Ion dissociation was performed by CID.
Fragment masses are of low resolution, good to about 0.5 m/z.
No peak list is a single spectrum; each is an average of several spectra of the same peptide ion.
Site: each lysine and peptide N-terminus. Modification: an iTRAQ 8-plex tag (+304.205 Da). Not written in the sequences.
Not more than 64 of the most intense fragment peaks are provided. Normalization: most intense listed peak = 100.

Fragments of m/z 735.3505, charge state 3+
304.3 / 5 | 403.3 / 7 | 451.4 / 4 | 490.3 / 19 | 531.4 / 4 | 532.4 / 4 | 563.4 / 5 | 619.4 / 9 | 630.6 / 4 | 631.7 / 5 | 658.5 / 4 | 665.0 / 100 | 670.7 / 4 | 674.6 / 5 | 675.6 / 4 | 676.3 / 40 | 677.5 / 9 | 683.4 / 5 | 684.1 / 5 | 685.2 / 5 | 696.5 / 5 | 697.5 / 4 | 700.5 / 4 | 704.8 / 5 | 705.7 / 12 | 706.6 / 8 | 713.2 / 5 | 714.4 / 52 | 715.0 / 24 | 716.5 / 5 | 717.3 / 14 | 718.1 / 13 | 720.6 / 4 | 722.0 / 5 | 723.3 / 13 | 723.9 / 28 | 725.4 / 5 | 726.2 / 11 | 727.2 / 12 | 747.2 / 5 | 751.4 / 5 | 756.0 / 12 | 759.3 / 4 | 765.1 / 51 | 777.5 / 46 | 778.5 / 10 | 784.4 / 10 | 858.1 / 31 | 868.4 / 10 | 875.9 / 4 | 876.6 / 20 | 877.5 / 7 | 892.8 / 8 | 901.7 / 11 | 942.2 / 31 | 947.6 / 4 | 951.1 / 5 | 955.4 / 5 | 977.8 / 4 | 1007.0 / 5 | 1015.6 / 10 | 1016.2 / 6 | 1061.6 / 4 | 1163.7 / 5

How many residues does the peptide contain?
18 residues long.

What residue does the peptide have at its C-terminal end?
Residue: arginine (R).

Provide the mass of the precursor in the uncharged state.
2203.030 Da; that is (m/z − 1.00728) times 3.

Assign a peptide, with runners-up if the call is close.
GDNNYSSTNAVTGESVER
P(correct): 99%

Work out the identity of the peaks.
y2 304.3, y3 403.3, y4 490.3, y5 619.4, y6 676.3, y7 777.5, y8 876.6, y9 947.6, y10 1061.6, y10(2+) 531.4, b5 868.4, b10(2+) 665.0, b11(2+) 714.4, b12(2+) 765.1, b14(2+) 858.1, b15(2+) 901.7, b16(2+) 951.1, b17(2+) 1015.6, y6-H2O 658.5, b12-H2O(2+) 756.0, b13-H2O(2+) 784.4, b16-H2O(2+) 942.2, a3 563.4, b11-H2O(2+) or b4 705.7, y6 isotope 677.5, y7 isotope 778.5, y8 isotope 877.5

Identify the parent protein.
2-isopropylmalate synthase 2, chloroplastic (IPMS2, Q9C550), residues 566 to 583.